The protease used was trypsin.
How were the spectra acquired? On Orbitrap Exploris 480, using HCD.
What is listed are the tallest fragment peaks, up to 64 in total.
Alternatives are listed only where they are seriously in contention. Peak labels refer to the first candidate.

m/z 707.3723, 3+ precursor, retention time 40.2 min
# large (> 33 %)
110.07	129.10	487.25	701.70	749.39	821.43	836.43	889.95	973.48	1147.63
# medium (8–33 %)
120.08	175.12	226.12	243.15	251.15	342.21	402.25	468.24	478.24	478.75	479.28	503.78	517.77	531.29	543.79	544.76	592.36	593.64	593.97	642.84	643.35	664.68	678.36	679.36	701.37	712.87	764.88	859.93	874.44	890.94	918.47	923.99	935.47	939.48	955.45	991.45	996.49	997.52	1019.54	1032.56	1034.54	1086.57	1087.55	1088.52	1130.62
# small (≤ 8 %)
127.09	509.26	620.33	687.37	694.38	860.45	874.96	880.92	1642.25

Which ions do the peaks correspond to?
175.12: y1 +R; 402.25: y4 +VGA; 531.29: y5 +E; 678.36: y6 +F; 749.39: y7 +A; 836.43: y8 +S; 973.48: y9 +H; 487.25: y9^2; 1086.57: y10 +L; 543.79: y10^2; 764.88: y14^2; 889.95: y16^2 +HI; 593.64: y16^3; 939.48: y17^2 +V; 996.49: y18^2 +N; 243.15: b2 +KN; 342.21: b3 +V; 479.28: b4 +H; 592.36: b5 +I; 821.43: b7 +ND; 935.47: b8 +N; 468.24: b8^2; 1034.54: b9 +V; 517.77: b9^2; 1147.63: b10 +L; 642.84: b11^2 +H; 859.93: b15^2; 478.24: y9-H2O^2; 226.12: b2-NH3; 509.26: b9-NH3^2; 712.87: b13-H2O^2; 701.37: parent-H2O^3; 701.70: parent-NH3^3; 251.15: internal HI; 110.07: imm(H); 120.08: imm(F); 593.97: y16^3 isotope

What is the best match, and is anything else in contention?
1. KNVHINDNVLHSAFEVGAR (almost certain)